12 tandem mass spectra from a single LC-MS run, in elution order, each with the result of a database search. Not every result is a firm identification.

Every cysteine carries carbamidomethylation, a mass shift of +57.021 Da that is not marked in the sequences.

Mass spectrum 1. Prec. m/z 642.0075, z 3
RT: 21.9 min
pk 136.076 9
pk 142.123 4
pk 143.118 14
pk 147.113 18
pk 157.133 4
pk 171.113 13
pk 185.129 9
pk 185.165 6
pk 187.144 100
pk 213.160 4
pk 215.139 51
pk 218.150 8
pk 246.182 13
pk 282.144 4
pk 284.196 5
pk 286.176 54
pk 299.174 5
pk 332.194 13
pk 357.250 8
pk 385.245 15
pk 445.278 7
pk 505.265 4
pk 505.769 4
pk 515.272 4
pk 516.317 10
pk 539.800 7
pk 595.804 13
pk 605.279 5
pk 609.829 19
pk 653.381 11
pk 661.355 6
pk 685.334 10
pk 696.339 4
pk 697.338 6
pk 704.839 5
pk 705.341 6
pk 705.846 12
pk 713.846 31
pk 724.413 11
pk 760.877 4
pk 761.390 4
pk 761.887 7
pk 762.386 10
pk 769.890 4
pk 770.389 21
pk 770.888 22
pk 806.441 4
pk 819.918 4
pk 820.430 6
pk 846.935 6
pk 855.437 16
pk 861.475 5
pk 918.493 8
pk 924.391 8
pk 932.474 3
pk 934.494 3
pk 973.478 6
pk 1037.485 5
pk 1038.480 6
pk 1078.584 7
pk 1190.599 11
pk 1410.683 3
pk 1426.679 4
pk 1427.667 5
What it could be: no peptide assigned
Measured neutral mass: 1923.001 Da

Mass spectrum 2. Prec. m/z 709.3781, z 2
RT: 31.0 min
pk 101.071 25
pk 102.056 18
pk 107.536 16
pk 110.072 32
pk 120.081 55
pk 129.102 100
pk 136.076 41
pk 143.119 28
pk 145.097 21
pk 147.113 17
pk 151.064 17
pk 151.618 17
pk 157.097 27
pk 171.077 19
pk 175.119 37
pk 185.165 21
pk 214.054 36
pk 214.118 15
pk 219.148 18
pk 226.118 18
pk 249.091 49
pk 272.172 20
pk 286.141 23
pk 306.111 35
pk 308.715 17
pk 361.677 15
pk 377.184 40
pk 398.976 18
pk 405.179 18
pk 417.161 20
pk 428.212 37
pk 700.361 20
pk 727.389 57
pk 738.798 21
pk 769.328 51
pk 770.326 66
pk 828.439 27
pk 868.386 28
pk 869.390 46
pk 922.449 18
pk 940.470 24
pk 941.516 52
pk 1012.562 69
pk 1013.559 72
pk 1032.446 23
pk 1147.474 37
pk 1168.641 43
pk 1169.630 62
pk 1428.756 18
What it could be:
1. TM[+15.9949]GVALTPCVVPR isolated at M+1 (prob. 0.99)
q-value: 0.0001
Measured neutral mass: 1416.742 Da (M+1 peak)
Assignments: 175.119 is y(1), 249.091 is b(2), 272.172 is y(2), 306.111 is b(3), 377.184 is a(4), 405.179 is b(4), 700.361 is parent-NH3++, 727.389 is y(6), 828.439 is y(7), 941.516 is y(8), 1012.562 is y(9), 1013.559 is y(9) M+1, 1168.641 is y(11)

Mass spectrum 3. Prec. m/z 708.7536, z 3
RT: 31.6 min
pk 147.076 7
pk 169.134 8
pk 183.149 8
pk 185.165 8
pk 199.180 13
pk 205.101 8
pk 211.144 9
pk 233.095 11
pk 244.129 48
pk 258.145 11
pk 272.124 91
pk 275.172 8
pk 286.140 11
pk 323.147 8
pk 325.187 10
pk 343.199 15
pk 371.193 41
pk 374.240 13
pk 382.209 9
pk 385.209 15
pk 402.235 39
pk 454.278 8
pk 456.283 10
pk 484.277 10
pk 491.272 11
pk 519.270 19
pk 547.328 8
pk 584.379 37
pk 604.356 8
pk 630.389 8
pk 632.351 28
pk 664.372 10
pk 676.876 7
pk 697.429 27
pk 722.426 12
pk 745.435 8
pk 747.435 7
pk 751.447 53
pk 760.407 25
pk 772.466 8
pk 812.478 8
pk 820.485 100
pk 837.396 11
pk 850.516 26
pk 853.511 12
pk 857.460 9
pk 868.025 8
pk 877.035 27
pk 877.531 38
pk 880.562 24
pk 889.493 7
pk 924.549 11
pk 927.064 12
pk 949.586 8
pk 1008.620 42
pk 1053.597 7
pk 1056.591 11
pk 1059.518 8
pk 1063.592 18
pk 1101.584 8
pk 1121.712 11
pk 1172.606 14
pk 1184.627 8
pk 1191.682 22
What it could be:
1. GDVVLPVGQHIGAPAKPIVQK isolated at M+1 (prob. 0.99)
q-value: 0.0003
Measured neutral mass: 2123.239 Da (M+1 peak)
Assignments: 183.149 is int(LP-CO), 211.144 is int(LP), 244.129 is a(3), 258.145 is y(2)-NH3, 272.124 is b(3), 275.172 is y(2), 323.147 is int(GQH), 343.199 is a(4), 371.193 is b(4), 374.240 is y(3), 382.209 is int(PVGQ), 456.283 is a(5), 484.277 is b(5), 519.270 is int(PVGQH), 584.379 is y(5), 632.351 is int(PVGQHI), 722.426 is y(14)++, 820.485 is y(16)++, 877.035 is y(17)++, 877.531 is y(17)++ M+1, 880.562 is y(8), 1008.620 is y(10), 1121.712 is y(11)

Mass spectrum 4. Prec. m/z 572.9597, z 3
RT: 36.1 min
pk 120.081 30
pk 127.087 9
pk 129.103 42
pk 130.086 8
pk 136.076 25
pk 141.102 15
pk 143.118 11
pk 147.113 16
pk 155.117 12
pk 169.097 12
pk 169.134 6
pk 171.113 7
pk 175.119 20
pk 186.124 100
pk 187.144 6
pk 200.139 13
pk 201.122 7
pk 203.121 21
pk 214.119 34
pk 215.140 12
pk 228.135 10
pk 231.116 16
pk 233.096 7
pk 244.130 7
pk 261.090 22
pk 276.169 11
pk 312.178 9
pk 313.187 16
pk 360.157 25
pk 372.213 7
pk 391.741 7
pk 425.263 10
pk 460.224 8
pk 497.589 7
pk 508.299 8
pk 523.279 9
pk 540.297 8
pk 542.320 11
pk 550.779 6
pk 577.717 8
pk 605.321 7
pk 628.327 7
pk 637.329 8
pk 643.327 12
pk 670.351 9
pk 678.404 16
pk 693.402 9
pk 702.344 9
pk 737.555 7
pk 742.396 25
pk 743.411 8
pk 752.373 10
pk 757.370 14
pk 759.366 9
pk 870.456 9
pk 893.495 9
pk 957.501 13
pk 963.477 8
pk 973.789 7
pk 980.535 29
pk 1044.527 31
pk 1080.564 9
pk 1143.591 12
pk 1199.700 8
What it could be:
1. NVVMEVSSQGLM[+15.9949]LHR isolated at M+1 (prob. 0.99)
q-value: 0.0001
Measured neutral mass: 1715.857 Da (M+1 peak)
Assignments: 175.119 is y(1), 186.124 is a(2), 214.119 is b(2), 312.178 is y(2), 313.187 is b(3), 360.157 is int(VME), 425.263 is y(3), 508.299 is y(4)-CH4SO, 678.404 is y(6)-CH4SO, 702.344 is y(12)++, 742.396 is y(6), 759.366 is b(7), 870.456 is y(7), 893.495 is y(8)-CH4SO, 957.501 is y(8), 1044.527 is y(9), 1143.591 is y(10)

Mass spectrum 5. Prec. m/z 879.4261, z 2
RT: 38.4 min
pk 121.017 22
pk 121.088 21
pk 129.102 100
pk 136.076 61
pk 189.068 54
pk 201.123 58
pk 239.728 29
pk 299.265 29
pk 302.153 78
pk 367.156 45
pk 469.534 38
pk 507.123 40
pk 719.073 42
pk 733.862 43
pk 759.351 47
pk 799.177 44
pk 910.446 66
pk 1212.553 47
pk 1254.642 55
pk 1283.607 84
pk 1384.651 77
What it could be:
1. MGIATGSASAFSEDLATK isolated at M+1 (prob. 0.90)
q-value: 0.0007
Measured neutral mass: 1756.838 Da (M+1 peak)
Assignments: 129.102 is y(1)-H2O, 189.068 is b(2), 302.153 is b(3), 910.446 is y(8), 1283.607 is y(13), 1384.651 is y(14)

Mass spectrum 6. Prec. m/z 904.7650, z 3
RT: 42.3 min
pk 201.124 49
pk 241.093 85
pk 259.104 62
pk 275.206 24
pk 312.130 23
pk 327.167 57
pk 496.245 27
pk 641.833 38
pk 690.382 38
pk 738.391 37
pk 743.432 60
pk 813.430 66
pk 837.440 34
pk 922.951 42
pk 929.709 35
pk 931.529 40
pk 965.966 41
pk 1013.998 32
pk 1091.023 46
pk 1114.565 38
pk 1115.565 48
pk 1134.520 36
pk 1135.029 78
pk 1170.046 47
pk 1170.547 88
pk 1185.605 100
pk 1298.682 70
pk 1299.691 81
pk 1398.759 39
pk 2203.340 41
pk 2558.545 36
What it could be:
1. GNSIASSYSDDDTVIANYVNKGTYR isolated at M+2 (prob. 0.90)
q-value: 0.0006
Measured neutral mass: 2711.273 Da (M+2 peak)
Assignments: 201.124 is int(SI), 241.093 is b(3)-H2O, 259.104 is b(3), 496.245 is y(4), 690.382 is y(12)-H2O++, 738.391 is y(6), 965.966 is y(17)++, 1091.023 is y(19)++, 1114.565 is y(9), 1115.565 is y(9) M+1, 1134.520 is y(20)++, 1135.029 is y(20)++ M+1, 1170.046 is y(21)++, 1170.547 is y(21)++ M+1, 1185.605 is y(10), 1298.682 is y(11), 1299.691 is y(11) M+1

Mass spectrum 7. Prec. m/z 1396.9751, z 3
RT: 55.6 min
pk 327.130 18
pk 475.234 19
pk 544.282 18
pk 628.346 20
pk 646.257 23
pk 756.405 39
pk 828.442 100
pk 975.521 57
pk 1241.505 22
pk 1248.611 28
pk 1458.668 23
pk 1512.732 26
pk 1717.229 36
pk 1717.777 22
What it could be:
1. FAQQPAIP[+15.9949]GQMESPGYSYQYCGGAATYCIFPNDIIEK isolated at M+1 (prob. 0.25)
2. FAQQPAIPGQMESP[+15.9949]GYSYQYCGGAATYCIFPNDIIEK isolated at M+1 (prob. 0.20)
3. FAQQPAIPGQM[+15.9949]ESPGYSYQYCGGAATYCIFPNDIIEK isolated at M+1 (prob. 0.10)
Measured neutral mass: 4187.903 Da (M+1 peak)
Assignments under the best match: 327.130 is int(PND), 475.234 is b(4), 756.405 is b(7), 828.442 is y(7), 975.521 is y(8), 1248.611 is y(10), 1512.732 is y(12)

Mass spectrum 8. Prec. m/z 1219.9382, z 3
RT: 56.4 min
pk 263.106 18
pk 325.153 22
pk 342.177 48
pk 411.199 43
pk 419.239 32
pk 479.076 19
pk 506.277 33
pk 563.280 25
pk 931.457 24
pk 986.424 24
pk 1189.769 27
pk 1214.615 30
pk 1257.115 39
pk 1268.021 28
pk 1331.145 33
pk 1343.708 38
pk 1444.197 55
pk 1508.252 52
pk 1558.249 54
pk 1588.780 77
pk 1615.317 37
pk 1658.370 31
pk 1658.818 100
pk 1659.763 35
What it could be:
1. NNISITGAVQFGQGFN[+0.9840]KYEGTSPEEQQILSPFR (prob. 0.65)
2. NNISITGAVQFGQ[+0.9840]GFNKYEGTSPEEQQILSPFR (prob. 0.15)
Measured neutral mass: 3656.793 Da
Assignments under the best match: 263.106 is int(FN[+0.9840]), 325.153 is b(3)-NH3, 342.177 is b(3), 411.199 is b(4)-H2O, 419.239 is y(3), 506.277 is y(4), 1257.115 is y(22)++, 1343.708 is y(11), 1444.197 is y(25)++, 1508.252 is y(27)++, 1588.780 is y(14), 1615.317 is y(29)++, 1658.818 is y(30)++

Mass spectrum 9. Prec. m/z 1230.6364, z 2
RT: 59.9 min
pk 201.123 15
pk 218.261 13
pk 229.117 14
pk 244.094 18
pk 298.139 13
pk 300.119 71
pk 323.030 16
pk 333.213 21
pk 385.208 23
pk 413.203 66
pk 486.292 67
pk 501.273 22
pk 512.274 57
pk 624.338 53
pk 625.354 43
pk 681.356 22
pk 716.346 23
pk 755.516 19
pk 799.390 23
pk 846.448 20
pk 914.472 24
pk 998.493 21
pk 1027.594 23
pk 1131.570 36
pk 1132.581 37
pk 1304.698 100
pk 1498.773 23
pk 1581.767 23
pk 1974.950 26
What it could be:
1. DLADELAAYGADKVIVVDDPELK isolated at M+1 (prob. 0.60)
Measured neutral mass: 2459.258 Da (M+1 peak)
Assignments: 201.123 is a(2), 229.117 is b(2), 486.292 is y(4), 716.346 is y(6), 799.390 is b(8), 914.472 is y(8)

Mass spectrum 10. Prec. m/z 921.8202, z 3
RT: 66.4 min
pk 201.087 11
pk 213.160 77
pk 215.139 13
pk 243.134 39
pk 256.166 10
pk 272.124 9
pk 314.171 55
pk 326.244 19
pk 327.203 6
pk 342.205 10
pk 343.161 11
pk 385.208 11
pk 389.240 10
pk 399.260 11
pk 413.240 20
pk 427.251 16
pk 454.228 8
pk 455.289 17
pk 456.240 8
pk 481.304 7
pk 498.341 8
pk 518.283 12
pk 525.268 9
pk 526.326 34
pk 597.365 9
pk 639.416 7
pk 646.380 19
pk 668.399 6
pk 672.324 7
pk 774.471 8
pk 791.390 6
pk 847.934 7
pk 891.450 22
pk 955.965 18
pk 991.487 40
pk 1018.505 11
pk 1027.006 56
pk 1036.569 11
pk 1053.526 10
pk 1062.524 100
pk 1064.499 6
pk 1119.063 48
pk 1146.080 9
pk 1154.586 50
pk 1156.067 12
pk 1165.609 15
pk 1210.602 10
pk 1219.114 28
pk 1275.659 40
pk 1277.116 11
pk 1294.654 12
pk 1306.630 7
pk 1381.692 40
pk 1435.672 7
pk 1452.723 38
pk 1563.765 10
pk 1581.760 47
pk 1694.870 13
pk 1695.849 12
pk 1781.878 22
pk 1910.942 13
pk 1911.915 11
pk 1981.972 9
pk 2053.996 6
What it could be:
1. LVLEAIAAAESIEASEEDFKKELEK isolated at M+1 (prob. 0.99)
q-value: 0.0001
Measured neutral mass: 2762.439 Da (M+1 peak)
Assignments: 201.087 is int(EA), 213.160 is b(2), 215.139 is int(LE-CO), 243.134 is int(LE), 256.166 is int(AIA), 272.124 is int(AAE), 314.171 is int(LEA), 326.244 is b(3), 327.203 is int(AIAA), 342.205 is int(VLE), 343.161 is int(AAAE), 385.208 is int(EAIA), 389.240 is y(3), 413.240 is int(VLEA), 455.289 is b(4), 518.283 is y(4), 526.326 is b(5), 639.416 is b(6), 646.380 is y(5), 774.471 is y(6), 791.390 is y(13)++, 847.934 is y(14)++, 891.450 is y(15)++, 955.965 is y(16)++, 991.487 is y(17)++, 1018.505 is y(18)-NH3++, 1027.006 is y(18)++, 1036.569 is y(8), 1053.526 is y(19)-H2O++, 1062.524 is y(19)++, 1119.063 is y(20)++, 1146.080 is y(21)-NH3++, 1154.586 is y(21)++, 1165.609 is y(9), 1210.602 is y(22)-NH3++, 1219.114 is y(22)++, 1275.659 is y(23)++, 1294.654 is y(10), 1381.692 is y(11), 1452.723 is y(12), 1563.765 is y(13)-H2O, 1581.760 is y(13), 1694.870 is y(14), 1781.878 is y(15), 1910.942 is y(16), 1981.972 is y(17)

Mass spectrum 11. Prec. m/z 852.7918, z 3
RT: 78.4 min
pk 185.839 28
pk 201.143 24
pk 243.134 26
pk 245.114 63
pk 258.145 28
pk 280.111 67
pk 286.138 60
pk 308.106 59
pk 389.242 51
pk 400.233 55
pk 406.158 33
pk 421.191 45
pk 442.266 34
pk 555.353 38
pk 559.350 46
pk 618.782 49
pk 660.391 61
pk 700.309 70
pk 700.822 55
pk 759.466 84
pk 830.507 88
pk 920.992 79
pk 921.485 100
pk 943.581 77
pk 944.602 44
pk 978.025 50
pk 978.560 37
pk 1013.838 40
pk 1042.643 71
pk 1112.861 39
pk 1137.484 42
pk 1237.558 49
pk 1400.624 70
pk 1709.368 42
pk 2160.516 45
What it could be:
1. CFITN[+0.9840]GKEADVYIVIAVTGIIEK isolated at M+2 (prob. 0.90)
Measured neutral mass: 2555.354 Da (M+2 peak)
Assignments: 243.134 is int(IE), 258.145 is y(2)-H2O, 280.111 is a(2), 286.138 is int(ADV), 308.106 is b(2), 389.242 is y(3), 421.191 is b(3), 559.350 is y(5), 618.782 is b(11)++, 660.391 is y(6), 700.309 is b(12)++, 759.466 is y(7), 830.507 is y(8), 943.581 is y(9), 1042.643 is y(10), 1137.484 is b(10)

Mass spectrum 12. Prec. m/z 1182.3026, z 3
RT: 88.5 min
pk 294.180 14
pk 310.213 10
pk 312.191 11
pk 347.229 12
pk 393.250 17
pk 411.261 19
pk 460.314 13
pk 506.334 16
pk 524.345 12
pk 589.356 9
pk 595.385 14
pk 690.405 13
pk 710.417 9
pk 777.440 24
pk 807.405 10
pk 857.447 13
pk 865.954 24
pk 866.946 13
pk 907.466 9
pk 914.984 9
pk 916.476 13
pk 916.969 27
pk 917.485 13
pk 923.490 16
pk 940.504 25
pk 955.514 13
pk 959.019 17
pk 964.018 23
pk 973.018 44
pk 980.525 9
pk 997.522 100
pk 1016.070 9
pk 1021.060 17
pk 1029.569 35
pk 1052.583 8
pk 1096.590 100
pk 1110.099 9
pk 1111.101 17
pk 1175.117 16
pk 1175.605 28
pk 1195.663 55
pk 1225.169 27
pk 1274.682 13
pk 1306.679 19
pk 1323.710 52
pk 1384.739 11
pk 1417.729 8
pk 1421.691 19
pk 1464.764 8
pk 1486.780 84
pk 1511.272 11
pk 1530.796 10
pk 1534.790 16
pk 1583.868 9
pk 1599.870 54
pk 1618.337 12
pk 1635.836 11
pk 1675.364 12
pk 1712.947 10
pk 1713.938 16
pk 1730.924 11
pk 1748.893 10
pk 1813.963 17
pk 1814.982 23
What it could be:
1. VPLTIADYDREKETVTIIYQVVGYSTELLSK isolated at M+1 (prob. 0.98)
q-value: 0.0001
Measured neutral mass: 3543.886 Da (M+1 peak)
Assignments: 294.180 is int(PLT-H2O), 310.213 is b(3), 312.191 is int(PLT), 347.229 is y(3), 393.250 is b(4)-H2O, 411.261 is b(4), 460.314 is y(4), 506.334 is b(5)-H2O, 524.345 is b(5), 589.356 is y(5), 595.385 is b(6), 690.405 is y(6), 710.417 is b(7), 777.440 is y(7), 807.405 is b(14)-H2O++, 857.447 is b(15)-NH3++, 865.954 is b(15)++, 907.466 is b(16)-H2O++, 916.476 is b(16)++, 940.504 is y(8), 964.018 is b(17)-H2O++, 973.018 is b(17)++, 997.522 is y(9), 1021.060 is b(18)-NH3++, 1029.569 is b(18)++, 1096.590 is y(10), 1111.101 is b(19)++, 1175.117 is b(20)++, 1195.663 is y(11), 1306.679 is y(12)-NH3, 1323.710 is y(12), 1417.729 is y(24)++, 1486.780 is y(13), 1530.796 is b(13), 1599.870 is y(14), 1712.947 is y(15), 1713.938 is y(15) M+1, 1730.924 is b(15)

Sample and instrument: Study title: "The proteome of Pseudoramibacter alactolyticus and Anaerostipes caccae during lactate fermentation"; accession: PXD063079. Species in the dataset: Anaerostipes caccae and Pseudoramibacter alactolyticus. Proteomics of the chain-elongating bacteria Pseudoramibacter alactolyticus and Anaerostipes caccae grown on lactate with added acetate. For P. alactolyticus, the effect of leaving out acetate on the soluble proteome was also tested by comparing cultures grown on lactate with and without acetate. Sample details: material: cells; time: mid-exponential phase. The digestion used trypsin. Tandem mass spectra were obtained on Q Exactive by means of HCD fragmentation.